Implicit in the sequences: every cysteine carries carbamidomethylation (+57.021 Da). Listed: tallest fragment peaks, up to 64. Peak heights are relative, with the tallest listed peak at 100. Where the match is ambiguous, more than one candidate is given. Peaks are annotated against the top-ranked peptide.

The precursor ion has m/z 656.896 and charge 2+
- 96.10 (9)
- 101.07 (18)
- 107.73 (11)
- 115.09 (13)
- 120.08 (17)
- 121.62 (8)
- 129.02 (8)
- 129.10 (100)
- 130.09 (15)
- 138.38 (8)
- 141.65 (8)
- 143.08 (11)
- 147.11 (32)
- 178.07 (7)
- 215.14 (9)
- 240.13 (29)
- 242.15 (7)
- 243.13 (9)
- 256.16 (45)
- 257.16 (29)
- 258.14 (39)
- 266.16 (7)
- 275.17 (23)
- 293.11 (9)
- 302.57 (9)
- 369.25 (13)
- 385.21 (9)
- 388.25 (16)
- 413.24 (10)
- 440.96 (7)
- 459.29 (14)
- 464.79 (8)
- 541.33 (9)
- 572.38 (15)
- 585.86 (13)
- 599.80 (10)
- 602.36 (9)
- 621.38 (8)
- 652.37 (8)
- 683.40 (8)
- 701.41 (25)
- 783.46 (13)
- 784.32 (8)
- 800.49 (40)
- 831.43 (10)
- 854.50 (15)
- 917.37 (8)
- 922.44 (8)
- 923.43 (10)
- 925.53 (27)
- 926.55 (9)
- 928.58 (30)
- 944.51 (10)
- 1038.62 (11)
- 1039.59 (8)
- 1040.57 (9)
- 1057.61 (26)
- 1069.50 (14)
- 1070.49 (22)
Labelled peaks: 147.11 [y1], 275.17 [y2], 388.25 [y3], 459.29 [y4], 572.38 [y5], 701.41 [y6], 800.49 [y7], 928.58 [y8], 464.79 [y8(2+)], 1057.61 [y9], 585.86 [y10(2+)], 621.38 [y11(2+)], 143.08 [b2], 256.16 [b3], 385.21 [b4], 854.50 [b8], 925.53 [b9], 1038.62 [b10], 129.10 [y1-H2O], 130.09 [y1-NH3], 257.16 [y2-H2O], 258.14 [y2-NH3], 683.40 [y6-H2O], 783.46 [y7-NH3], 115.09 [a2], 215.14 [internal IE-CO], 242.15 [internal IQ], 243.13 [internal IE], 413.24 [internal VELA], 101.07 [immonium Q]
Rank 1: AAIEKVELAIQK 0.99
Mods: none; Molecular formula: C59H105N15O18; Calculated mass: 1311.7762 Da; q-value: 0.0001; Source protein: 5-methyltetrahydropteroyltriglutamate--homocysteine S-methyltransferase (ASPBRDRAFT_31046, A0A1L9UI03); Protein positions: 314-325; Protein's organism: Aspergillus brasiliensis; Order not shown by the fragments: none

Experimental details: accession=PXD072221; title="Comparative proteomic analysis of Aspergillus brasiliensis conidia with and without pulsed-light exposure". The sample material stems from Aspergillus brasiliensis CBS 101740. Sample details: strain: CBS 101740; material: conidia; treatment: pulsed light; dose: 1.24 J/cm2. The protease used was trypsin. The data come from Q Exactive HF.